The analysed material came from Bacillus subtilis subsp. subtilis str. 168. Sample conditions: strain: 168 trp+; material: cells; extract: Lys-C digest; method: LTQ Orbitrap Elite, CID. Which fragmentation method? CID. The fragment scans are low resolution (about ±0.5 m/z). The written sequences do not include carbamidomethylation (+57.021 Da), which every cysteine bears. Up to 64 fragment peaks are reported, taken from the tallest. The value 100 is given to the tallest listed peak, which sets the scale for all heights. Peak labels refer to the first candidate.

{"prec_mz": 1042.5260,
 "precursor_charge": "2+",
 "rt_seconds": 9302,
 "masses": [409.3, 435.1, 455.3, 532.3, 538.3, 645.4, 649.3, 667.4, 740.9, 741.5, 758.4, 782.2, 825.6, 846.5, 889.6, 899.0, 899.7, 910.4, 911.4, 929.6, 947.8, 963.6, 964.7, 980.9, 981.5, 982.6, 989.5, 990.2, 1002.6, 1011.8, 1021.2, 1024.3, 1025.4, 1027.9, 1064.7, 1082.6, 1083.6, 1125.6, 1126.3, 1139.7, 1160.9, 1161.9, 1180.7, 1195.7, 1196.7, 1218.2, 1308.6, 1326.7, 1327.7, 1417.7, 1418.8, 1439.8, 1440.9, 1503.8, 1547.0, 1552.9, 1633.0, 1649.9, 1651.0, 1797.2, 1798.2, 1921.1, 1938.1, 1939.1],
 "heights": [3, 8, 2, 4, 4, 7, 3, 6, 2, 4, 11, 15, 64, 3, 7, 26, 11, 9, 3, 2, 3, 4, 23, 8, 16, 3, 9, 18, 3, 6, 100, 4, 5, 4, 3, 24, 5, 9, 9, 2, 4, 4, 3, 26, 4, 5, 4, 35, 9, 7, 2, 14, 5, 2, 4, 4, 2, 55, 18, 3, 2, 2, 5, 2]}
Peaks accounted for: 825.6 = y14(2+) | 1649.9 = y14 | 1326.7 = y11 | 1195.7 = y10 | 899.0 = y15(2+) | 1082.6 = y9 | 964.7 = y16(2+) | 1651.0 = y14 13C | 981.5 = y8 | 782.2 = y6 | 1439.8 = y12 | 758.4 = b6 | 1327.7 = y11 13C | 910.4 = y7 | 435.1 = b3 | 1417.7 = b12 | 889.6 = b7 | 645.4 = b5 | 667.4 = y5 | 1440.9 = y12 13C | 1083.6 = y9 13C | 1938.1 = b16 | 1196.7 = y10 13C | 532.3 = b4 | 1552.9 = y13 | 963.6 = y8-H2O | 538.3 = y4 | 1308.6 = y11-H2O | 982.6 = y8 13C | 1064.7 = y9-H2O | 649.3 = y5-H2O | 1002.6 = b8 | 911.4 = y7 13C | 409.3 = y3 | 1418.8 = b12 13C | 1633.0 = y14-NH3 | 1939.1 = b16 13C | 1921.1 = b16-NH3
Putative IDs:
  (+43.01)-LMFPILMLTAKDEEFDK	probable, 90%
Elemental formula: C95H150N20O28S2
Theoretical neutral mass: 2083.0370 Da
Precursor error: +0.2 ppm
Intensity explained: 66%
Bond coverage: 15 of 16
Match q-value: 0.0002
Species: Bacillus subtilis
Measured neutral mass: 2083.037 Da